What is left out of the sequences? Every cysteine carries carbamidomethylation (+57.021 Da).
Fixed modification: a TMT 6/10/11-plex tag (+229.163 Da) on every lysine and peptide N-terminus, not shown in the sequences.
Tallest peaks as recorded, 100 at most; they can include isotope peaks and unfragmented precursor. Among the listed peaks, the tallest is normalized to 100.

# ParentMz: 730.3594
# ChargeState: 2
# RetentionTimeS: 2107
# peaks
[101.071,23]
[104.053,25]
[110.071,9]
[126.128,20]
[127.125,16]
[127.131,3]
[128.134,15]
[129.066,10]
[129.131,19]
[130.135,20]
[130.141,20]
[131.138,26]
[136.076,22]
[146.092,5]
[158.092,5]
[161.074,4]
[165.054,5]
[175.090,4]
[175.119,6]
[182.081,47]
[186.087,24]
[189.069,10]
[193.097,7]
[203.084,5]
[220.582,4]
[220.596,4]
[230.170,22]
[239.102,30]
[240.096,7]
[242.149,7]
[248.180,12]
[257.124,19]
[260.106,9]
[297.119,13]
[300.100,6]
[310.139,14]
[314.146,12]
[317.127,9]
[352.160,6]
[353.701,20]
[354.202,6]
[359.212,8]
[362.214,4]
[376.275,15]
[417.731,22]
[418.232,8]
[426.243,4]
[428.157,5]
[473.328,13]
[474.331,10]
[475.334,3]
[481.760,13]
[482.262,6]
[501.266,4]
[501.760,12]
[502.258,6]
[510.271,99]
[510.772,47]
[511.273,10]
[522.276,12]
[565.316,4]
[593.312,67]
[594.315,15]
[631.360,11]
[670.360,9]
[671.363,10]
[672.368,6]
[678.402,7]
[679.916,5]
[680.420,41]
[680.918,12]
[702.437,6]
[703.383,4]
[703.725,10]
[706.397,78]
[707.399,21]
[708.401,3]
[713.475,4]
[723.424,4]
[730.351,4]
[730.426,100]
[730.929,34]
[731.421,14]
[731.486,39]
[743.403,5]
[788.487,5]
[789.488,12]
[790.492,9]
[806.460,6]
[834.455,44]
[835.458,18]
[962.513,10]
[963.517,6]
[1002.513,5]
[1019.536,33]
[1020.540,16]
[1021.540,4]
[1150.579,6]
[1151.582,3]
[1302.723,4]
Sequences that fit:
#1 EYAIQQGMAGY: 0.99
Modified residues: only the fixed ones
Elemental formula: C62[13C]4H99N14[15N]O20S
Monoisotopic mass: 1458.7016 Da
Precursor error: +1.8 ppm
Share of listed intensity explained: 47%
Backbone bonds with an ion: 10 of 10
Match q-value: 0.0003
Protein: LPP20 lipoprotein (DQK91_11990, A0A6P1ZJK7)
Species: Oceanidesulfovibrio marinus
Neutral mass: 1458.704 Da
Fragment ions: immonium Q = 101.071, immonium M = 104.053, reporter = 126.128, reporter = 127.125, reporter = 127.131, reporter = 128.134, reporter = 129.131, reporter = 130.135, reporter = 130.141, reporter = 131.138, immonium Y = 136.076, y1 = 182.081, tag ion = 230.170, y2 = 239.102, int. GMA = 260.106, y3 = 310.139, int. QQG = 314.146, int. QGM = 317.127, b1 = 359.212, b2 = 522.276, a3 = 565.316, b3 = 593.312, b3+i = 594.315, a4 = 678.402, b4 = 706.397, b4+i = 707.399, b4+2i = 708.401, a5 = 806.460, b5 = 834.455, b5+i = 835.458, b6 = 962.513, b6+i = 963.517, b7-17 = 1002.513, b7 = 1019.536, b7+i = 1020.540, b7+2i = 1021.540, b8 = 1150.579, b8+i = 1151.582

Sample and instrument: The biological material was derived from Oceanidesulfovibrio marinus. Conditions of this sample: run type: fraction series; strain: CS1; material: cells. The proteins underwent trypsin digestion. The mass spectrometer used was Q Exactive Plus, with HCD as the fragmentation method.